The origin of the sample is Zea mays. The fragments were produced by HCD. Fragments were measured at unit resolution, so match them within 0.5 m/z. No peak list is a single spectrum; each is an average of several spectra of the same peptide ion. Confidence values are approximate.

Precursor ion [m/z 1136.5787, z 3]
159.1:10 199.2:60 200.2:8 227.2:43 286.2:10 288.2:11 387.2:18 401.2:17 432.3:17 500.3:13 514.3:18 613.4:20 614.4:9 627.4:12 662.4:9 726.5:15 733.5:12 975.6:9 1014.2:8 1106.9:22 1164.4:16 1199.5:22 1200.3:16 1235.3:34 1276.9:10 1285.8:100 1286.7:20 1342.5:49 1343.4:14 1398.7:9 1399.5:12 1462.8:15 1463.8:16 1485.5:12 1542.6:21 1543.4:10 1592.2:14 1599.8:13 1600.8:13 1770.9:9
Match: LIVDGDLITAADALEQGLHGTEAEEIATEWVK
Conf.: good, 90%
Other contenders: none close
Formula: C150H239N37O53
Bonds covered: 11 of 31
Order taken from the database: V3-D6, I8-A10, A11-L14, E15-L18, G20-E24, E25-I26, T28-E29, W30-K32
Fragment annotation: imm(W) (159.1) | a2 (199.2) | b2 (227.2) | y3 (432.3) | b6 (613.4) | b6 13C (614.4) | y5 (662.4) | b7 (726.5) | y6 (733.5) | y8 (975.6) | y18^2 (1014.2) | y22^2 (1199.5) | y26^2 (1398.7) | y13 (1462.8) | y13 13C (1463.8) | y14 (1599.8) | y14 13C (1600.8)